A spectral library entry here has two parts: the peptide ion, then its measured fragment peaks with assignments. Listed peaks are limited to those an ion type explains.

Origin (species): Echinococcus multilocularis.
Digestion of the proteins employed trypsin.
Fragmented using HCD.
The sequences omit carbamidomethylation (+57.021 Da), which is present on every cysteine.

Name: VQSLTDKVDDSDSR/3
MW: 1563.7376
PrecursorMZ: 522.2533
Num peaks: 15
158.093 5 y1-NH3+
175.119 14 y1+
200.139 7 a2+
211.108 16 b2-NH3+
228.135 28 b2+
262.151 100 y2+
461.213 6 y8++
464.210 19 y4+
569.253 8 y10++
579.237 19 y5+
694.261 49 y6+
793.334 37 y7+
921.431 10 y8+
1036.447 11 y9+
1137.490 11 y10+
Match confidence: 99%

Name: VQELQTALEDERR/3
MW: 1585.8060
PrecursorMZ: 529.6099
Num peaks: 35
112.087 19 R-NH3 immonium
157.133 25 internal-AL-CO
173.092 8 internal-TA
175.119 90 y1+
185.128 25 internal-AL
211.107 41 b2-NH3+
212.102 13 internal-QT-H2O
228.134 59 b2+
230.113 15 internal-QT
230.633 19 y3++
242.149 27 internal-LQ
258.108 20 internal-QE
331.219 25 y2+
353.181 14 internal-QEL-H2O
357.177 19 b3+
371.190 17 internal-QEL
443.238 11 y3-NH3+
444.729 20 y7++
460.265 34 y3+
495.255 33 y8++
550.770 24 y9-NH3++
558.261 11 y4-NH3+
559.282 23 y9++
575.286 16 y4+
615.825 59 y10++
671.339 31 y11-H2O++
680.347 100 y11++
687.301 14 y5-NH3+
735.861 64 y12-NH3++
744.377 21 y12++
800.380 18 y6-NH3+
817.416 8 y6+
871.427 13 y7-NH3+
971.499 13 y8-H2O+
972.468 19 y8-NH3+
Match confidence: 99%

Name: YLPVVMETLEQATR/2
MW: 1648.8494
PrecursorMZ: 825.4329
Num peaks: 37
136.076 69 Y immonium
155.082 2 internal-AT-H2O
158.092 5 y1-NH3+
169.133 90 internal-PV-CO
173.092 3 internal-AT
175.119 20 y1+
183.149 3 internal-LP-CO
187.144 3 internal-TL-CO
197.128 100 internal-PV
203.121 5 internal-VM-CO
211.144 3 internal-LP
215.139 5 internal-TL
231.116 4 internal-VM
243.134 3 internal-LE
249.160 40 a2+
276.165 6 y2+
277.154 15 b2+
296.197 47 internal-PVV
347.203 6 y3+
374.207 6 b3+
427.235 6 internal-PVVM
445.277 3 a4+
473.275 3 b4+
475.264 15 y4+
556.282 7 internal-PVVME
604.306 20 y5+
657.324 4 internal-PVVMET
717.390 16 y6+
818.437 41 y7+
929.466 9 y8-H2O+
930.445 3 y8-NH3+
947.478 47 y8+
1078.519 89 y9+
1159.584 4 y10-H2O+
1177.587 79 y10+
1276.657 15 y11+
1373.708 35 y12+
Match confidence: 99%

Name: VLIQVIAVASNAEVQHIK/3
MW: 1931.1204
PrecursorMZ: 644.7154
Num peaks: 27
147.113 34 y1+
185.165 100 a2+
213.160 96 b2+
242.150 60 internal-AVA
260.197 13 y2+
284.197 28 internal-VIA
341.219 37 internal-IQV
365.193 8 internal-VQH
397.258 18 y3+
412.254 8 internal-QVIA
454.304 13 b4+
507.301 7 y4-H2O+
508.291 9 y4-NH3+
525.315 15 y4+
548.787 6 y10++
553.370 6 b5+
598.320 8 y11++
624.385 20 y5+
753.431 17 y6+
824.470 15 y7+
938.517 13 y8+
1025.537 31 y9+
1079.545 7 y10-NH3+
1096.574 44 y10+
1195.649 14 y11+
1266.682 15 y12+
1379.764 8 y13+
Match confidence: 95%

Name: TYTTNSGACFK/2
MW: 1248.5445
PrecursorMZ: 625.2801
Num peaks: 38
101.071 11 internal-GA-CO
120.081 3 F immonium
129.066 2 internal-GA
129.103 8 y1-H2O+
130.086 7 y1-NH3+
133.043 3 C(cam) immonium
136.076 22 Y immonium
147.113 6 y1+
175.107 3 internal-TT-CO
185.092 5 internal-TT-H2O
202.084 3 internal-NS
203.103 3 internal-TT
216.098 2 internal-TN
237.123 100 a2+
259.104 1 internal-NSG
265.118 20 b2+
289.096 3 internal-GAC
294.182 7 y2+
330.142 2 internal-NSGA
348.155 3 b3-H2O+
366.166 3 b3+
436.203 1 y3-H2O+
437.186 1 y3-NH3+
449.204 2 b4-H2O+
454.213 12 y3+
525.249 5 y4+
582.272 9 y5+
616.277 1 prec-H2O++
651.283 1 y6-H2O+
669.305 13 y6+
766.310 4 y7-NH3+
783.344 16 y7+
866.378 1 y8-H2O+
867.361 2 y8-NH3+
884.391 11 y8+
967.422 2 y9-H2O+
968.412 3 y9-NH3+
985.439 25 y9+
Match confidence: 99%

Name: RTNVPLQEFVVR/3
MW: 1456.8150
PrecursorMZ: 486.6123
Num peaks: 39
101.071 14 Q immonium
102.055 7 E immonium
120.081 43 F immonium
158.092 7 y1-NH3+
169.134 3 internal-VP-CO
175.119 35 y1+
183.149 19 internal-PL-CO
197.128 6 internal-VP
211.144 10 internal-PL
214.155 12 internal-LQ-CO
219.149 3 internal-FV-CO
242.150 9 internal-LQ
247.144 4 internal-FV
249.124 3 internal-EF-CO
257.161 8 y2-NH3+
258.108 4 internal-QE
274.187 12 y2+
277.120 5 internal-EF
284.665 3 b5++
339.202 6 internal-PLQ
372.199 34 b3+
373.254 13 y3+
380.209 7 y6-H2O++
443.273 47 a4+
471.267 100 b4+
520.325 31 y4+
631.356 3 y5-H2O+
632.347 4 y5-NH3+
649.366 30 y5+
651.358 3 y11++
653.408 24 a6+
681.404 19 b6+
759.417 6 y6-H2O+
760.400 18 y6-NH3+
777.427 32 y6+
781.471 3 a7+
809.463 3 b7+
890.505 7 y7+
938.500 3 b8+
Match confidence: 99%